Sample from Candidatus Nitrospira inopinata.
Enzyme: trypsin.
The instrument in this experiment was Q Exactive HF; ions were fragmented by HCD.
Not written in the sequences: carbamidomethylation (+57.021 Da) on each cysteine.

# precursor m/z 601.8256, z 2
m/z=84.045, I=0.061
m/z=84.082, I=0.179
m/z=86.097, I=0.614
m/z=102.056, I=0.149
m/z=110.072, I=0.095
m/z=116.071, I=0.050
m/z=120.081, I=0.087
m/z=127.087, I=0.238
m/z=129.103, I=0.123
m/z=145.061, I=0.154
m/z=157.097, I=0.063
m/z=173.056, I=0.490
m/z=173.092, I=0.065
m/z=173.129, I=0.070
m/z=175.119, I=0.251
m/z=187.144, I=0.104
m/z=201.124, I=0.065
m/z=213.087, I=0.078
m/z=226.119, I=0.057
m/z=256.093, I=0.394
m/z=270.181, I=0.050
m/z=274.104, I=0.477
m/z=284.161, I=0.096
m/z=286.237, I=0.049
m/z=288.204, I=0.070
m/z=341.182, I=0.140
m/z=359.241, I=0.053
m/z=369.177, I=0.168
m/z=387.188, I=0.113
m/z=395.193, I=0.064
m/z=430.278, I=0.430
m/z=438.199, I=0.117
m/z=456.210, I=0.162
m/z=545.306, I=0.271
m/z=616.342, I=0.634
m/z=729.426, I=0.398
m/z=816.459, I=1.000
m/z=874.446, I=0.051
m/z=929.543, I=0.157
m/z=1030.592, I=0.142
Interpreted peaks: 84.045 Imm-E-H2O, 86.097 Imm-L/I, 102.056 Imm-E, 145.061 a1, 173.056 b1, 173.129 int(LS-CO), 175.119 y1, 201.124 int(LS), 256.093 b2-H2O, 274.104 b2, 288.204 y2, 359.241 y3, 369.177 b3-H2O, 387.188 b3, 430.278 y4, 456.210 b4-H2O, 545.306 y5, 616.342 y6, 729.426 y7, 816.459 y8, 929.543 y9, 1030.592 y10
Peptide call: [Carbamyl]-ETLSLADAALR
Posterior probability: 90%
Modifications: carbamylation on the N-terminus
Formula: C50H87N15O19
Calculated monoisotopic mass: 1201.6303 Da
Precursor error: +5.3 ppm
Matched intensity: 79%
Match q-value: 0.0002
Precursor neutral mass: 1201.637 Da
Order taken from the database: none